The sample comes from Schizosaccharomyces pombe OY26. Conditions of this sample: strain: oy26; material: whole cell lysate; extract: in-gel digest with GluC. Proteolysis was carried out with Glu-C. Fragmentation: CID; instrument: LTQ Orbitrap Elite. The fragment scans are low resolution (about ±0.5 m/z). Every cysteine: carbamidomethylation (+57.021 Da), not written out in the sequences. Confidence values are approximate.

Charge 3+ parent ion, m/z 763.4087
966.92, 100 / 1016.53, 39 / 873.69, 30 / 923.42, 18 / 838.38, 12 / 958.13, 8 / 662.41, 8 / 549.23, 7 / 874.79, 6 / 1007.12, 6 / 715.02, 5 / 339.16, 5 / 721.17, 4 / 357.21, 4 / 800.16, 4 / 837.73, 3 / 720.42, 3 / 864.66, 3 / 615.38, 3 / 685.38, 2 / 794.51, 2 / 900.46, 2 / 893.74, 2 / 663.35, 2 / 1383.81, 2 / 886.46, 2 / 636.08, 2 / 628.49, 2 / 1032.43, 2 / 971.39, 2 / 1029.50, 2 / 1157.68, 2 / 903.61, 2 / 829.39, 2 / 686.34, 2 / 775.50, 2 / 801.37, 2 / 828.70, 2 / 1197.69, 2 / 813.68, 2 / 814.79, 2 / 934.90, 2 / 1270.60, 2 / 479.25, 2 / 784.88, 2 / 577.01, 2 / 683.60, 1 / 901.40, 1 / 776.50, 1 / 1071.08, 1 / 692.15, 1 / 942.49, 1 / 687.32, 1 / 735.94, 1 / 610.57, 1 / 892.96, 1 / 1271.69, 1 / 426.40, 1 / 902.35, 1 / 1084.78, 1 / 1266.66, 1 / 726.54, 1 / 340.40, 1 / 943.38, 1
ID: [+42.0106]-SKVSVASVRSNVEQILKGSEE
Confidence in the match: 0.99
Elemental formula: C96H166N28O36 | Precursor mass error: +1.0 ppm | Intensity explained: 68% | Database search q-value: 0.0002 | Organism: Schizosaccharomyces pombe | Order not fixed by the main ion series: S1-K2, V8-V12, E13-I15, K17-E21
Peak identities:
- 339.16: b3-H2O
- 357.21: b3
- 549.23: y5
- 662.41: y6
- 663.35: y6 isotope
- 794.51: y14++
- 838.38: y15++
- 864.66: y16-H2O++
- 873.69: y16++
- 886.46: y8-NH3
- 923.42: y17++
- 966.92: y18++
- 1016.53: y19++
- 1032.43: y9